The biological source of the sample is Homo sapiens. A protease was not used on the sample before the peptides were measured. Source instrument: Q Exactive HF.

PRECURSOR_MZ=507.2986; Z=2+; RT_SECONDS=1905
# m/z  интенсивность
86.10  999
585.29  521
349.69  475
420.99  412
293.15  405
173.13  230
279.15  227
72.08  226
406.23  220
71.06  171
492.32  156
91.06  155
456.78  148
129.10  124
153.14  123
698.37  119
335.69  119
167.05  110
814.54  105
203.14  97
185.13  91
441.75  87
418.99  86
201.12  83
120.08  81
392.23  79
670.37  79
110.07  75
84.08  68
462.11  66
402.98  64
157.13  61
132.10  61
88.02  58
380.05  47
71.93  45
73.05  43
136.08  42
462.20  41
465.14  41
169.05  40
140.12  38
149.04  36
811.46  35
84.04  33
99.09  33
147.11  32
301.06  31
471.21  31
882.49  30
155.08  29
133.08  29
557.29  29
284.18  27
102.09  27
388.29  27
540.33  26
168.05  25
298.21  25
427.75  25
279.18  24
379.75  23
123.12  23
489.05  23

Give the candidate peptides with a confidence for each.
GRSFHILAI, probability 0.90

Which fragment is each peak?
86.10 = Imm-L/I, 110.07 = Imm-H, 120.08 = Imm-F, 132.10 = y1, 185.13 = y2-H2O, 203.14 = y2, 293.15 = b5++, 298.21 = y3-H2O, 349.69 = b6++, 406.23 = b7++, 441.75 = b8++, 557.29 = a5, 585.29 = b5, 670.37 = a6, 698.37 = b6, 811.46 = b7, 882.49 = b8

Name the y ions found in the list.
y1 and y2.

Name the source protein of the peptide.
Nucleoporin SEH1 (SEH1L, Q96EE3), residues 232 to 240.